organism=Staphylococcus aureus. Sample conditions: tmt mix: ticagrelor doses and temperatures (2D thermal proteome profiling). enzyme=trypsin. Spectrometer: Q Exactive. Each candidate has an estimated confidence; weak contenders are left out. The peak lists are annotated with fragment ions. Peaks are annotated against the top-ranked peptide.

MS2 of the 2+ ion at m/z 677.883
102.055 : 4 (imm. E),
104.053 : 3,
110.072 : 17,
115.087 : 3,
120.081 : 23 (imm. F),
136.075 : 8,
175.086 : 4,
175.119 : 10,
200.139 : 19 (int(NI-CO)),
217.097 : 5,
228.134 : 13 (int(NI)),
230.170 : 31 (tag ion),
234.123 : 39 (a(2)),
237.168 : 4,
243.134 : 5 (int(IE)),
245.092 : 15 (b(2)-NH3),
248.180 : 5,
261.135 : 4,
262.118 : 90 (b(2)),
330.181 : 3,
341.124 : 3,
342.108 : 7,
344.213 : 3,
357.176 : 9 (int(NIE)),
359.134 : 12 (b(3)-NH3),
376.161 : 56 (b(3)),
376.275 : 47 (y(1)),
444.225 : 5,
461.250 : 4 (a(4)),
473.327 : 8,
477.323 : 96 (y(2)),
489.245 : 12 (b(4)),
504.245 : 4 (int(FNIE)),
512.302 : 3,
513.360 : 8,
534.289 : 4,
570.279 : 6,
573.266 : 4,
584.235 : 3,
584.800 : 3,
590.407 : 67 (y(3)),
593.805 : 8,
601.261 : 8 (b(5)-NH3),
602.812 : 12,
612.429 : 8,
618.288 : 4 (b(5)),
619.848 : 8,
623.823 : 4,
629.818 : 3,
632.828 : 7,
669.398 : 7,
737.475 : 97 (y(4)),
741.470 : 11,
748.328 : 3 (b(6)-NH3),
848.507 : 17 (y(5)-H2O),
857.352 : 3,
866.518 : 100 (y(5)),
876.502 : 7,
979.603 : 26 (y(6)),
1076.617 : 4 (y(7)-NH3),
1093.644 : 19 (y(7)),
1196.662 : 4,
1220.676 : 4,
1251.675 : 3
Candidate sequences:
1) NFNIEFITK[TMT6plex] - 0.99
Share of listed intensity explained: 80%
Bond coverage: 7 of 8
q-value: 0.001
Protein match: DNA-directed RNA polymerase subunit epsilon (rpoY, Q931U1)
Protein's organism: Staphylococcus aureus
Observed mass: 1353.751 Da
Stretches of unproven order: N1-F2